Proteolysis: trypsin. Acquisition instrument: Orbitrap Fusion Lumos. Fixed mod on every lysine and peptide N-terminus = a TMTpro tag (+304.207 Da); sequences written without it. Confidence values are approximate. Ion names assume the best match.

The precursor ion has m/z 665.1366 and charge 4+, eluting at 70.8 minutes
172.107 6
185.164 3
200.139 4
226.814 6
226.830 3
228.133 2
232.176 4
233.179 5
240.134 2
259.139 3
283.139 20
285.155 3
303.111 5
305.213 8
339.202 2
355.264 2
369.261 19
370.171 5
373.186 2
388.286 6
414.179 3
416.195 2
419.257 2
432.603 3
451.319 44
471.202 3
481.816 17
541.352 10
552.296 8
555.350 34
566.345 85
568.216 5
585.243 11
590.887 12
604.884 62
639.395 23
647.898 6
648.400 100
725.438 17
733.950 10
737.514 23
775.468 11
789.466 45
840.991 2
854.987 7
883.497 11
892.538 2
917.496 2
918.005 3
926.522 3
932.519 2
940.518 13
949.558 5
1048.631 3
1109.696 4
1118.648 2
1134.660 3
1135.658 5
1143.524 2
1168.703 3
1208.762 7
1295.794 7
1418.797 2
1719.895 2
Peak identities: 200.139: int NI-CO; 228.133: int NI; 283.139: int PGQ; 285.155: int GNI; 303.111: int MGN; 305.213: whole tag; 369.261: b1++; 370.171: int SPGQ; 373.186: int PQF; 414.179: int PGQM; 416.195: int MGNI; 451.319: y1+; 471.202: int PGQMG; 481.816: b3++; 555.350: b4++; 566.345: y2+; 585.243: int PGQMGN; 604.884: b5++; 639.395: b6-H2O++; 648.400: b6++; 725.438: b8++; 737.514: b1+; 789.466: b9++; 854.987: b10++; 883.497: b11++; 892.538: y5+; 940.518: b12++; 949.558: y6+; 1109.696: b4+; 1208.762: b5+; 1295.794: b6+
Proposed peptide: KPQFVSPGQMGNIVDK, 0.99
PTMs: only the fixed ones; Matched intensity: 81%; Bonds covered: 12 of 15; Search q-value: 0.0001; Neutral mass: 2656.517 Da; Order not shown by the fragments: P2-Q3, P7-G8, I13-V14